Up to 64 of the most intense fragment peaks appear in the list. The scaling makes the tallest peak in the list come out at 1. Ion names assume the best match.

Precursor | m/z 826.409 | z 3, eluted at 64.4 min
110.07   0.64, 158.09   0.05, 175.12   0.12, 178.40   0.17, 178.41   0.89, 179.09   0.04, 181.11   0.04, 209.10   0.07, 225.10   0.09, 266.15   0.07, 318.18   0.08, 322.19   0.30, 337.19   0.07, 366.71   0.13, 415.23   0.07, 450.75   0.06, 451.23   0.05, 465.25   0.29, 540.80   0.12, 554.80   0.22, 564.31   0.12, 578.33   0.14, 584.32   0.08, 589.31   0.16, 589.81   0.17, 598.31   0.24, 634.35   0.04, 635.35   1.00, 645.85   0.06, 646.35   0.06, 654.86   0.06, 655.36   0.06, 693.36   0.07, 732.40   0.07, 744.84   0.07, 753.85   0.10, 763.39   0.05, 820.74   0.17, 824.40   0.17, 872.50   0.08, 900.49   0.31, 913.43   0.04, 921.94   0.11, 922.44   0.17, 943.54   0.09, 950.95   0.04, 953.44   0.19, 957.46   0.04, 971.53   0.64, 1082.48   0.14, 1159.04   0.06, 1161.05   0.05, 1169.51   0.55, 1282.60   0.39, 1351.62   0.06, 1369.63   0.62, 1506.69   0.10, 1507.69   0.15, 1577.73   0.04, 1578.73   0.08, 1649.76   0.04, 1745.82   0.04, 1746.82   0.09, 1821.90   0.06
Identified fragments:
  635.35 b3
  110.07 immonium H
  971.53 b7
  1369.63 y11
  1169.51 y9
  1282.60 y10
  900.49 b6
  322.19 y2
  465.25 b1
  598.31 b9 2+
  554.80 b8 2+
  953.44 y7
  820.74 precursor-NH3 3+
  922.44 y16 2+ 13C
  589.81 b9-H2O 2+ 13C
  824.40 y6
  589.31 b9-H2O 2+
  1507.69 y12 13C
  578.33 b2
  1082.48 y8
  564.31 y4
  175.12 y1
  921.94 y16 2+
  753.85 y12 2+
  1506.69 y12
  225.10 internal-HS
  943.54 a7
  872.50 a6
  1578.73 y13 13C
  744.84 y12-H2O 2+
  732.40 b4
  337.19 internal-PPAA
  266.15 internal-PPA
  209.10 internal-AH
  693.36 y5
  655.36 b10 2+ 13C
  646.35 b10-H2O 2+ 13C
  1351.62 y11-H2O
  654.86 b10 2+
  645.85 b10-H2O 2+
  451.23 y3
  158.09 y1-NH3
  957.46 b15 2+
  181.11 internal-AH-CO
  1577.73 y13
  1745.82 y15
  913.43 y16-NH3 2+
Best match: [TMTpro]-C[Carbamidomethyl]LGPPAAHSLSEEMELEFR
Probability correct: 99%
Could also be: none in contention
Modifications: a TMTpro tag on the N-terminus and carbamidomethylation on C1
Formula: C101[13C]7H170N26[15N]2O34S2
Bonds covered: 17 of 18
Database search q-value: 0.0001
Protein match: Prolyl 3-hydroxylase 1 (P3H1, Q32P28)
Taxon: Homo sapiens
Observed mass: 2476.205 Da
Residues the ladder does not order: P5-A6

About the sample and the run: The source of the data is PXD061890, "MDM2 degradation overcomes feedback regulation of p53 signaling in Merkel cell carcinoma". Organism of origin: Homo sapiens. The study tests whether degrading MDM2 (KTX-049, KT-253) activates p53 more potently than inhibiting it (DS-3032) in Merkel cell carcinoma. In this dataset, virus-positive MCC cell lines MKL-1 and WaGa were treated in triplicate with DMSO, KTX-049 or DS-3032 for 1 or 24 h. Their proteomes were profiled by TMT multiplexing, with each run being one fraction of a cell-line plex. The digesting enzyme was trypsin. The peptide ions were fragmented by HCD; the mass spectrometer was Orbitrap Fusion Lumos.